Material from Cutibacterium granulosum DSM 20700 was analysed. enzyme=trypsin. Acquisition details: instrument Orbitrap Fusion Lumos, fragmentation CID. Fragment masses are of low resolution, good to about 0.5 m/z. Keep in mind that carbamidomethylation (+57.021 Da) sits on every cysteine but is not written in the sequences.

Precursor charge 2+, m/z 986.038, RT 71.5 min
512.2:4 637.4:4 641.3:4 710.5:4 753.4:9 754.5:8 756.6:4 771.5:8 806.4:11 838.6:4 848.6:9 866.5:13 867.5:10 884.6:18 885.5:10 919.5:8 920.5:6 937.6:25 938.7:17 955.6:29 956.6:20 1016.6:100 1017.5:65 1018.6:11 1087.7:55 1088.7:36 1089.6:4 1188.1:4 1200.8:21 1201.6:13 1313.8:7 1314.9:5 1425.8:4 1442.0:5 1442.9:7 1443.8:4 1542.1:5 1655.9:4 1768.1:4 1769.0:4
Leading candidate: ETTVVQLLAPLGEDSTIGK, probability 0.90
Mods: none
Formula: C86H147N21O31
Calculated monoisotopic mass: 1970.0572 Da
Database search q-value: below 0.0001
Organism: Cutibacterium granulosum
Residues whose order the peaks leave open: E1-V5, G12-I17, G18-K19
Identified fragments: 1016.6 is y10; 1017.5 is y10 isotope; 1087.7 is y11; 1088.7 is y11 isotope; 955.6 is b9; 937.6 is b9-H2O; 1200.8 is y12; 956.6 is b9 isotope; 884.6 is b8; 938.7 is b9-H2O isotope; 866.5 is b8-H2O; 1201.6 is y12 isotope; 806.4 is y8; 885.5 is b8 isotope; 753.4 is b7-H2O; 919.5 is y9; 771.5 is b7; 1313.8 is y13; 1314.9 is y13 isotope; 1442.0 is y14; 1768.1 is b17; 512.2 is b5-H2O; 641.3 is b6-NH3; 1769.0 is b17 isotope